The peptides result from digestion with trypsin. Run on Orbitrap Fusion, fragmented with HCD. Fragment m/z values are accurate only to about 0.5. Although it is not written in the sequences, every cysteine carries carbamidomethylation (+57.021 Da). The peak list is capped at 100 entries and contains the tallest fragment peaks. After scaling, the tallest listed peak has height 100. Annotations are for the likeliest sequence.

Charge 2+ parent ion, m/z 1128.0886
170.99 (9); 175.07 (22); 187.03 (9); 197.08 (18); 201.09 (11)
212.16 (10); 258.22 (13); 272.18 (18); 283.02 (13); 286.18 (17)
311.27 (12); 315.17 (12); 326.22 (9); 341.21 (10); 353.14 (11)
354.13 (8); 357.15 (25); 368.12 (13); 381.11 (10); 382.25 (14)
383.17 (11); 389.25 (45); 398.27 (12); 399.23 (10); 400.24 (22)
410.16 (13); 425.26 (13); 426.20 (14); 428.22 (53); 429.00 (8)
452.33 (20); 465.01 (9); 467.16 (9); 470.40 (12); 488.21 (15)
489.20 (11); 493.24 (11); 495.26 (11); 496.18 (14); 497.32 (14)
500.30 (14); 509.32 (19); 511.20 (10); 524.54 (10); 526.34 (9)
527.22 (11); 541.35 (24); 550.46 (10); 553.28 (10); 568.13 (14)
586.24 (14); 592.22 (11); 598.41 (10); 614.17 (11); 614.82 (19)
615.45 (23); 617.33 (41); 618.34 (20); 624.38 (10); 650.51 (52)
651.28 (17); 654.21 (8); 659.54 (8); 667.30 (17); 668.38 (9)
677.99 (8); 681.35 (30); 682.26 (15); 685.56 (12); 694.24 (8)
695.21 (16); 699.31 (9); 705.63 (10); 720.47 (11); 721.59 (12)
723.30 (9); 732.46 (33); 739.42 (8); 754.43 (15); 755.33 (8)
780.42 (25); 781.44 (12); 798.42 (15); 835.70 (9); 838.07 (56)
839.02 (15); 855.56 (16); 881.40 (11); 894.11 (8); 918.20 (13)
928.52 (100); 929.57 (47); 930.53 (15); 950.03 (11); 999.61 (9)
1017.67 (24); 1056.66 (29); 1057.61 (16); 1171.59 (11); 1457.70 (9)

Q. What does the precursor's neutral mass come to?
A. That works out to 2254.163 Da: (m/z − 1.00728) × 2.

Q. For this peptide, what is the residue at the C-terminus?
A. Arginine, written R.

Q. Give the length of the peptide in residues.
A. It has 22 residues.

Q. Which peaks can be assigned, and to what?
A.
m/z 175.07: y_1 +R
m/z 389.25: y_3 +TL
m/z 488.21: y_4 +V
m/z 617.33: y_5 +E
m/z 732.46: y_6 +D
m/z 928.52: y_8 +PV
m/z 999.61: y_9 +A
m/z 1056.66: y_10 +G
m/z 1457.70: y_13 +TWN
m/z 170.99: b_2 +IG
m/z 399.23: b_4 +ID
m/z 541.35: b_6 +AA
m/z 598.41: b_7 +G
m/z 699.31: b_8 +T
m/z 798.42: b_9 +V
m/z 452.33: b_5-18
m/z 681.35: b_8-18
m/z 780.42: b_9-18
m/z 881.40: b_10-18
m/z 470.40: b_5 or y_4-18
m/z 618.34: y_5 iso1
m/z 682.26: b_8-18 iso1
m/z 781.44: b_9-18 iso1
m/z 929.57: y_8 iso1
m/z 1057.61: y_10 iso1

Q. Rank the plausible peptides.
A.
  IGIDAAGTVTWNGAPVDEVTLR (high)

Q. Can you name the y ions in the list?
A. y1, y3, y4, y5, y6, y8, y9, y10 and y13.